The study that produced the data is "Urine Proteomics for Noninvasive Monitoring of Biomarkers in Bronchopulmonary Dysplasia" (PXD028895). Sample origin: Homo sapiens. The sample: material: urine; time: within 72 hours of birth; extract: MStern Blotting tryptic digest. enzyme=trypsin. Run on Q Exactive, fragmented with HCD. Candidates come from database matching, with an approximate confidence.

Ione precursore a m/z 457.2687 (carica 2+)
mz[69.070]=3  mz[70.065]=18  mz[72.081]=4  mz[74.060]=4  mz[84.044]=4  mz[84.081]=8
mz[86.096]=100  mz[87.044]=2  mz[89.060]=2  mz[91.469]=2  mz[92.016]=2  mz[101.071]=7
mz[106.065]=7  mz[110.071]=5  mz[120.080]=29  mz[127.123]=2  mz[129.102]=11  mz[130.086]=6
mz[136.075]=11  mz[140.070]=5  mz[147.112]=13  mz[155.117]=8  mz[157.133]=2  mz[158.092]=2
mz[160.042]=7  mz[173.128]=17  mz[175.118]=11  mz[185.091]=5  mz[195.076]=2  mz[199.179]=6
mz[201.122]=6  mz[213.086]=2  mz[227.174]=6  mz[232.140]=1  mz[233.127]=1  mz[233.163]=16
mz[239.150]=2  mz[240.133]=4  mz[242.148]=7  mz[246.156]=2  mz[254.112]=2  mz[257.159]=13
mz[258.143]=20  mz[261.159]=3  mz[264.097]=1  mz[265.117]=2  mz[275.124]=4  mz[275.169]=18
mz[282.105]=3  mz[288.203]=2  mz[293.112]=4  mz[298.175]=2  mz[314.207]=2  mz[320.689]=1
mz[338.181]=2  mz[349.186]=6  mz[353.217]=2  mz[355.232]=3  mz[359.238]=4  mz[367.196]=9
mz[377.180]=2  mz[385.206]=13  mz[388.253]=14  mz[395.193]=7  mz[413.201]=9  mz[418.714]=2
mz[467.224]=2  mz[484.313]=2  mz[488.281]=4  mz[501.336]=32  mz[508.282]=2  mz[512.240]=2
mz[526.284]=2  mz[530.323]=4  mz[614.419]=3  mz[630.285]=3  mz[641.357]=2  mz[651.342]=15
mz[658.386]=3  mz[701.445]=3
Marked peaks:
* 147.112 = y1
* 275.169 = y2
* 388.253 = y3
* 501.336 = y4
* 614.419 = y5
* 701.445 = y6
* 213.086 = b2
* 413.201 = b4
* 526.284 = b5
* 129.102 = y1-H2O
* 130.086 = y1-NH3
* 257.159 = y2-H2O
* 258.143 = y2-NH3
* 484.313 = y4-NH3
* 195.076 = b2-H2O
* 282.105 = b3-H2O
* 395.193 = b4-H2O
* 84.044 = a1
* 185.091 = a2
* 385.206 = a4
* 173.128 = int SI-CO
* 199.179 = int IL-CO
* 201.122 = int SI
* 227.174 = int IL
* 242.148 = int IQ
* 314.207 = int SIL
* 355.232 = int LIQ
* 74.060 = imm T
* 84.081 = imm K-NH3
* 86.096 = imm L/I
* 101.071 = imm Q
Matches:
1. (-17.03)-QTSILIQK - highly likely
Formula: C41H72N10O13; Error: -5.7 ppm; Explained intensity: 60%; Bond coverage: 6 of 7; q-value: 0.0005; Neutral mass: 912.523 Da; Stretches of unproven order: Q1-T2